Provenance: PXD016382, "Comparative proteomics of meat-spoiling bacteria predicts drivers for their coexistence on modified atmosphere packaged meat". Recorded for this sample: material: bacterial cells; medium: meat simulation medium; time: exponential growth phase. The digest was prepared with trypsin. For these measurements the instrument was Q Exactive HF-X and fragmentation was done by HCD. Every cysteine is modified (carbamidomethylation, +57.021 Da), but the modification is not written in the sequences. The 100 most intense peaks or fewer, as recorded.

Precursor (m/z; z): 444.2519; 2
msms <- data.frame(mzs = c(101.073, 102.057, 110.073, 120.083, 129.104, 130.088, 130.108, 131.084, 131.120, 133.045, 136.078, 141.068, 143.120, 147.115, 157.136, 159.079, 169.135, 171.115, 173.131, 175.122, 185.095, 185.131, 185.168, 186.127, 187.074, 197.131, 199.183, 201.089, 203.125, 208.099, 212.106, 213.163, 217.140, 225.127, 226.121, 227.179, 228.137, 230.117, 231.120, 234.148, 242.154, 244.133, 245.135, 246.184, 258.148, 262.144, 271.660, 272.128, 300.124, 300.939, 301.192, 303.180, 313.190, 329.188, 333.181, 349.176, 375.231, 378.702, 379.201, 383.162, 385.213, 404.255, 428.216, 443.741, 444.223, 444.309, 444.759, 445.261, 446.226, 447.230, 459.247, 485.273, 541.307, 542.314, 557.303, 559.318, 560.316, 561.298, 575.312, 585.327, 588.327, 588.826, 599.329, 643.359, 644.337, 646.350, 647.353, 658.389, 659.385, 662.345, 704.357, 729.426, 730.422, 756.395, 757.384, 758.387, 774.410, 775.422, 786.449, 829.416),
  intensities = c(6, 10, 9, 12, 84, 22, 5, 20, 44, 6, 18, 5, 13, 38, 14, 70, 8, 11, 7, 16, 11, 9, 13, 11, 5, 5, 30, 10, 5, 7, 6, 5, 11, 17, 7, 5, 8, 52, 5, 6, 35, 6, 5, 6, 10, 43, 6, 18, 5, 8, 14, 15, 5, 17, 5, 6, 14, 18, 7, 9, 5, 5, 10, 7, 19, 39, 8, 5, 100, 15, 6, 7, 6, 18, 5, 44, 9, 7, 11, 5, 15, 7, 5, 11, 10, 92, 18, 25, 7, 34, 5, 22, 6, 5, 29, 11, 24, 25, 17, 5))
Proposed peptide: TGAVIPSDK
Match confidence: 99%
Chemical formula: C38H66N10O14
Cleavages seen: 8 of 8
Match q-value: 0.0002
Source protein: Lipoteichoic acid synthase (ltaSB, A0A1D2LX46)
Observed mass: 886.489 Da
Stretches of unproven order: none
Peak identities: 147.12 (y1 +K); 262.14 (y2 +D); 349.18 (y3 +S); 446.23 (y4 +P); 559.32 (y5 +I); 658.39 (y6 +V); 729.43 (y7 +A); 786.45 (y8 +G); 159.08 (b2 +TG); 230.12 (b3 +A); 329.19 (b4 +V); 129.10 (y1-H2O); 130.09 (y1-NH3); 244.13 (y2-H2O); 428.22 (y4-H2O); 541.31 (y5-H2O); 385.21 (y8-NH3++); 141.07 (b2-H2O); 212.11 (b3-H2O); 131.08 (a2); 301.19 (a4); 228.14 (internal GAV); 300.12 (internal PSD); 130.11 (y1-H2O iso1); 231.12 (b3 iso1); 447.23 (y4 iso1); 560.32 (y5 iso1)